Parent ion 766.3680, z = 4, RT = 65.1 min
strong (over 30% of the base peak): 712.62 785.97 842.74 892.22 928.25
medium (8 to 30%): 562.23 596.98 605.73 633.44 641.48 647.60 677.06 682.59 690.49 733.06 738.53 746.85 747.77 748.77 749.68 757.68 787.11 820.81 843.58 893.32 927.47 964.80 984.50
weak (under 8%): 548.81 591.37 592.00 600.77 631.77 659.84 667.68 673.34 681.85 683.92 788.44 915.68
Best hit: SSENKM(ox)DSSNLAVIFAPNLLQTSEGHEK
Reliability: highly likely, 90%
Mods: oxidation on M6 | Calculated monoisotopic mass: 3061.4662 Da | Bonds covered: 7 of 27 | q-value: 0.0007 | Neutral mass: 3061.443 Da
Peak labels: y15^2+ 842.74; y16^2+ 892.22; y14^2+ 785.97; y13^2+ 712.62; y12^2+ 677.06; b13^2+ 690.49; b15^2+ 820.81; b14^2+ 746.85; y17^2+ 927.47; y18^2+ 984.50; b10^2+ 548.81

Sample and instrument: Sampled organism(s): Homo sapiens. Cleaved with trypsin. Fragmentation was carried out by CID, with LTQ Orbitrap Velos as the instrument. Fragment masses are of low resolution, good to about 0.5 m/z.